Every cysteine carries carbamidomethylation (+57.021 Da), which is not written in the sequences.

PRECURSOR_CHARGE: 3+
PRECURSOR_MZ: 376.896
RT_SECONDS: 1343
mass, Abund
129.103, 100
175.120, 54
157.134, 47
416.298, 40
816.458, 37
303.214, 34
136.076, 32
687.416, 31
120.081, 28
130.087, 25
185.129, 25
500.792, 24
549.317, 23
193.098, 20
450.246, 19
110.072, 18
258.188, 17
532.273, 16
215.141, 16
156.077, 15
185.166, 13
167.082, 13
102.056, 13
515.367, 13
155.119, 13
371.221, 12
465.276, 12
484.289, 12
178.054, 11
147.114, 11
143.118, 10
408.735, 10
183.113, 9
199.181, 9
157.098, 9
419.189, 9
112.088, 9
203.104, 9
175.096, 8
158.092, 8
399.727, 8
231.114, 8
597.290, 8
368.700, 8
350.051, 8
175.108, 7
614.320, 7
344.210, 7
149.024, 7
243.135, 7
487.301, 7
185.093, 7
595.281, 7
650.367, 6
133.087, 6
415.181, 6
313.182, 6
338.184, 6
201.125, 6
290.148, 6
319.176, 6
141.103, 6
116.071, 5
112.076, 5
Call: KALEGDVIKR
Assignment confidence: 99%
Alternative assignments: none found
Modifications: none
Chemical formula: C49H89N15O15
Matched intensity: 36%
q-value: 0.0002
Annotation:
102.056 → Imm-E
112.088 → Imm-R-NH3
158.092 → y1-NH3
175.120 → y1
183.113 → b2-NH3
258.188 → y4++
303.214 → y2
344.210 → y6++
371.221 → precursor-NH3+++
399.727 → y7-H2O++
408.735 → y7++
415.181 → internal-LEGD
416.298 → y3
465.276 → y8++
500.792 → y9++
515.367 → y4
597.290 → b6-NH3
614.320 → b6
687.416 → y6
816.458 → y7

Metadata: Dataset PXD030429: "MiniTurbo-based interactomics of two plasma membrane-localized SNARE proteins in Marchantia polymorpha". The sample was obtained from Marchantia polymorpha. The study sets up miniTurbo-based proximity biotin labelling in the liverwort Marchantia polymorpha, using the plasma membrane SNARE proteins MpSYP12A and MpSYP13B as baits. Streptavidin pulldowns are compared with a Myc co-immunoprecipitation approach to identify candidate interactors of each SNARE. The protein sample was treated with trypsin for digestion. How were the spectra acquired? On Q Exactive, using HCD.